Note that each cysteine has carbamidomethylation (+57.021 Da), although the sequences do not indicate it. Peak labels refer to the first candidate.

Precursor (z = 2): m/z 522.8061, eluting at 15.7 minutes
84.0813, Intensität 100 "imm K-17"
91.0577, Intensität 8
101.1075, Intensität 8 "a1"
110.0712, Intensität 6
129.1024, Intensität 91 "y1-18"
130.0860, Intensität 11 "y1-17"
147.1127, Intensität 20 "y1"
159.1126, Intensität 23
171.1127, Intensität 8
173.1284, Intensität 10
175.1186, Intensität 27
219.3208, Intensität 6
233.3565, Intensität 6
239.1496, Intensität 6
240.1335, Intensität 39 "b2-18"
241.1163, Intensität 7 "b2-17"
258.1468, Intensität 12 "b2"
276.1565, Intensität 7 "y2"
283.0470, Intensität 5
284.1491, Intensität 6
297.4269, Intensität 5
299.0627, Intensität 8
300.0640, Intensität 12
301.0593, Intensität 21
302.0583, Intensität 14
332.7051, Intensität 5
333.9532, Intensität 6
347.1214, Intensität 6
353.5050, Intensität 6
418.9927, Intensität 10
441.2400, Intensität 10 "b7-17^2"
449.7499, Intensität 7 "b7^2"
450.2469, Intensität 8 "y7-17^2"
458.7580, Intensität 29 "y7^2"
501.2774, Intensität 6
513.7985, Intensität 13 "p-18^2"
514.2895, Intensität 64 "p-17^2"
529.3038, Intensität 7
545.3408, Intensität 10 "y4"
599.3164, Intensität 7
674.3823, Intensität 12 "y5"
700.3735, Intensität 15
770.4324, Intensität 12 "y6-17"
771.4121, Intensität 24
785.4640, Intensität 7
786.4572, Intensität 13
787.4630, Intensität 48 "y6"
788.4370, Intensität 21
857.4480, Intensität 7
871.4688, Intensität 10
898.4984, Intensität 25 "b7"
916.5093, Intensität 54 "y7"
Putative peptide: KELERLEK
Confidence: very high
Next best: none
Formula: C45H81N13O15 | Monoisotopic mass: 1043.5975 Da | Bond coverage: 6 of 7 | Source protein: Small ribosomal subunit protein uS2 (rpsB, A0ABM5LWD6) | Taxon: Bacillus atrophaeus

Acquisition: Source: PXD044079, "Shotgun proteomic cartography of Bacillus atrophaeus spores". The sample was sourced from Bacillus atrophaeus ATCC 9372. Sample conditions: strain: ATCC 9372; material: spores; extract: SDS-PAGE single band, trypsin digest. Cleaved with trypsin. Instrument of acquisition: Q Exactive HF.